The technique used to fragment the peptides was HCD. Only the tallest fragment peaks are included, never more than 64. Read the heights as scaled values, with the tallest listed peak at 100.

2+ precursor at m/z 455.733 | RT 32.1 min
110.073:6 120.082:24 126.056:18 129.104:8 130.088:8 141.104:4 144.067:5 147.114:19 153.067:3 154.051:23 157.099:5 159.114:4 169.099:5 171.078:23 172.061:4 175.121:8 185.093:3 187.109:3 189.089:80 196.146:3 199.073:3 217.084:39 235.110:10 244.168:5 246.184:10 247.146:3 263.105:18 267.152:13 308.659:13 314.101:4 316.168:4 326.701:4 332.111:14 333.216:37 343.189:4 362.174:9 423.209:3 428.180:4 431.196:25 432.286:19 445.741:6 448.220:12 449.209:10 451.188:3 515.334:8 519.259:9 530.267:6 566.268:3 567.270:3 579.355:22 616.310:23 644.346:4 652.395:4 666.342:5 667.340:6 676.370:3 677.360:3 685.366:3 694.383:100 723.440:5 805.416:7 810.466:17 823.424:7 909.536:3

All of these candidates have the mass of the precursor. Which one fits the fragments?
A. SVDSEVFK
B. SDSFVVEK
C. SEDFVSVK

Option C, SEDFVSVK.

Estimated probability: 0.99
Marked peaks:
120.082	imm F
129.104	y1-H2O
130.088	y1-NH3
147.114	y1
159.114	int VS-CO
169.099	int VS-H2O
187.109	int VS
189.089	a2
199.073	b2-H2O
217.084	b2
235.110	int DF-CO
246.184	y2
247.146	int FV
263.105	int DF
314.101	b3-H2O
332.111	b3
333.216	y3
362.174	int DFV
432.286	y4
449.209	int DFVS
579.355	y5
676.370	y6-H2O
677.360	y6-NH3
694.383	y6
805.416	y7-H2O
823.424	y7